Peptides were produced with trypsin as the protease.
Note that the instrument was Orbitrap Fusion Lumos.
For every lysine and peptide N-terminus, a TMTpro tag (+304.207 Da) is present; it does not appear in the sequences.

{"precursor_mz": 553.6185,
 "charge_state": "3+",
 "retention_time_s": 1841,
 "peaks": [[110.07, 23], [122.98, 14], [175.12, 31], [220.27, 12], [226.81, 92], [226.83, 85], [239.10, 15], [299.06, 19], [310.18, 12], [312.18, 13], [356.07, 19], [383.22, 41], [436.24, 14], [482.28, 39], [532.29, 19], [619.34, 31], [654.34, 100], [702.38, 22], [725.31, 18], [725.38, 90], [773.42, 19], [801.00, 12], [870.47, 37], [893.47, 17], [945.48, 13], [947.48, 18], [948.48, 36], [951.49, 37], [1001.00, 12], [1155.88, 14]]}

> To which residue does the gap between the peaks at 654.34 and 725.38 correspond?
The difference is 71.04, which corresponds to alanine (A), residue mass 71.04.

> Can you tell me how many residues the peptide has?
12 residues in total.

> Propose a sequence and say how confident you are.
YADAPAM[+15.9949]HVAHR
Match confidence: almost certain

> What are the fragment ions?
immonium H: 110.07
y1+: 175.12
y5++: 310.18
y2+: 312.18
y3+: 383.22
y4+: 482.28
precursor-CH4SO+++: 532.29
y5+: 619.34
b3+: 654.34
y6-CH4SO+: 702.38
b4+: 725.38
y7-CH4SO+: 773.42
y8-CH4SO+: 870.47
b6+: 893.47